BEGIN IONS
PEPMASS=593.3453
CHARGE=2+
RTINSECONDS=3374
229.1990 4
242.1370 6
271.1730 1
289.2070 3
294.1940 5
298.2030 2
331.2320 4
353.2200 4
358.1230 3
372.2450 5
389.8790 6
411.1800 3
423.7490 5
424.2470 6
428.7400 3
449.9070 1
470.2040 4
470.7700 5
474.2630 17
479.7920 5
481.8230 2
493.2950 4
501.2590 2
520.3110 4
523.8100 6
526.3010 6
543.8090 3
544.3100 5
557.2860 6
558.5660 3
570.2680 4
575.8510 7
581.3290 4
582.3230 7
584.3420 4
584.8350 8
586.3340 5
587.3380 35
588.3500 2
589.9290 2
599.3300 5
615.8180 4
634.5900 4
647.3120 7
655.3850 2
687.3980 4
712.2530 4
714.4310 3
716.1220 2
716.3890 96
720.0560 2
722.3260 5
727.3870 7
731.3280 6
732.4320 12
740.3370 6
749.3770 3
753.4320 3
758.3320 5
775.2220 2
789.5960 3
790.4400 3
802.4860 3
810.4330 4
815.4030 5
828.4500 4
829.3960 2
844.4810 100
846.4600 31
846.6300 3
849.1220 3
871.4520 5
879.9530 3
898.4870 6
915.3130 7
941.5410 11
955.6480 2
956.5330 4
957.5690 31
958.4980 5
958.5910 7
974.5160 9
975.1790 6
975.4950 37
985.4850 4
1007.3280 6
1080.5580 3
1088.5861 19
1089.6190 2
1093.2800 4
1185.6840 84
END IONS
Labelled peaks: 271.1730 y2-NH3; 470.7700 y8-NH3(2+); 474.2630 y4; 543.8090 y9(2+); 581.3290 b5-H2O; 584.3420 precursor-H2O(2+); 584.8350 precursor-NH3(2+); 587.3380 y5; 599.3300 b5; 716.3890 y6; 844.4810 y7; 898.4870 b8; 957.5690 y8; 1185.6840 precursor
Best candidate: VEIKELGELR
Estimated confidence: secure, 99%
Modifications: none
Calculated monoisotopic mass: 1184.6765 Da
Intensity explained: 50%
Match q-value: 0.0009
Order not shown by the fragments: G7-E8, L9-R10

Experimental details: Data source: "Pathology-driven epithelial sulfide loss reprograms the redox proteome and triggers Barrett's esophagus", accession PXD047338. This sample is of Homo sapiens origin. Sample conditions: material: esophageal biopsy. Digest: trypsin. Instrument | timsTOF Pro 2.